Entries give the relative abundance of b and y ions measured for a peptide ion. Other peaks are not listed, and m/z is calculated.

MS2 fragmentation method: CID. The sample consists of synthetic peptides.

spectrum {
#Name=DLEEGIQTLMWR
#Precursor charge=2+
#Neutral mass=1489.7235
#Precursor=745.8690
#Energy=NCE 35
m/z;Intensität;Zuordnung
229.118;6;b2+
358.161;11;b3+
361.198;47;y2+
417.718;1;y6++
487.203;16;b4+
492.239;100;y3+
502.771;3;y8++
544.225;11;b5+
567.292;4;y9++
605.323;22;y4+
631.814;12;y10++
657.309;43;b6+
688.356;5;y11++
706.370;46;y5+
785.368;15;b7+
834.429;42;y6+
886.415;11;b8+
947.513;6;y7+
999.499;45;b9+
1004.535;15;y8+
1130.540;24;b10+
1133.577;12;y9+
1262.620;5;y10+
1316.619;4;b11+
}

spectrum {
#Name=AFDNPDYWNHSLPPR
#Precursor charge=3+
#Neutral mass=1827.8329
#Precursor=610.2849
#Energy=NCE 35
m/z;Intensität;Zuordnung
219.113;5;b2+
334.140;4;b3+
369.224;10;y3+
410.725;2;y7++
448.183;8;b4+
503.764;8;y8++
569.341;2;y5+
585.296;6;y9++
642.810;6;y10++
660.262;1;b6+
691.336;78;y11++
730.815;4;b12++
748.357;26;y12++
805.871;100;y13++
}

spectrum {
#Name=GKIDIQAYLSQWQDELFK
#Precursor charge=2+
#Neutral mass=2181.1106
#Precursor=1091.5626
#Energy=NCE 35
m/z;Intensität;Zuordnung
407.265;7;y3+
414.235;12;b4+
527.319;17;b5+
536.308;19;y4+
609.330;1;b11++
651.335;14;y5+
655.377;12;b6+
726.414;18;b7+
728.859;2;y11++
779.393;13;y6+
828.407;2;y13++
888.434;3;b15++
889.478;30;b8+
944.976;2;b16++
965.473;40;y7+
1002.562;51;b9+
1018.510;6;b17++
1063.052;2;y17++
1180.563;100;y9+
1217.652;19;b11+
1293.647;64;y10+
1403.732;10;b12+
1456.711;57;y11+
1527.748;43;y12+
1531.790;8;b13+
1646.817;14;b14+
1655.806;28;y13+
1768.891;13;y14+
1775.860;6;b15+
1883.917;8;y15+
1888.944;7;b16+
1997.001;2;y16+
}

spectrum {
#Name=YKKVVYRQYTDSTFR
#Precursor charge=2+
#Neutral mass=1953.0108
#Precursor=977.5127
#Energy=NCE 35
m/z;Intensität;Zuordnung
322.187;1;y2+
510.267;71;y4+
519.329;2;b4+
618.397;2;b5+
625.294;2;y5+
718.352;1;y11++
722.883;1;b11++
726.342;2;y6+
767.886;2;y12++
781.461;2;b6+
816.923;2;b13++
831.934;3;y13++
889.405;5;y7+
890.457;5;b14++
895.981;2;y14++
937.562;8;b7+
1017.464;8;y8+
1065.620;2;b8+
1228.684;2;b9+
1329.731;1;b10+
1444.758;100;b11+
1779.906;5;b14+
}

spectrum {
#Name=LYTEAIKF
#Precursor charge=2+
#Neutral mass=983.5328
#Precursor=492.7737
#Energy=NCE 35
m/z;Intensität;Zuordnung
166.086;39;y1+
277.155;36;b2+
294.181;30;y2+
354.700;3;y6++
378.202;9;b3+
407.265;9;y3+
410.234;27;b7++
436.232;10;y7++
478.302;19;y4+
507.245;2;b4+
578.282;9;b5+
607.345;13;y5+
691.366;44;b6+
708.393;100;y6+
819.461;44;b7+
871.456;6;y7+
}

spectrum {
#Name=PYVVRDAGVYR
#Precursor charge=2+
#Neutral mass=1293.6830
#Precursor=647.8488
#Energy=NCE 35
m/z;Intensität;Zuordnung
261.123;10;b2+
338.182;3;y2+
360.192;8;b3+
418.722;2;y7++
459.260;3;b4+
468.257;2;y8++
494.272;4;y4+
517.791;5;y9++
565.309;100;y5+
599.322;5;y10++
615.361;10;b5+
680.336;16;y6+
730.388;84;b6+
801.425;3;b7+
858.447;4;b8+
957.515;17;b9+
1120.579;18;b10+
}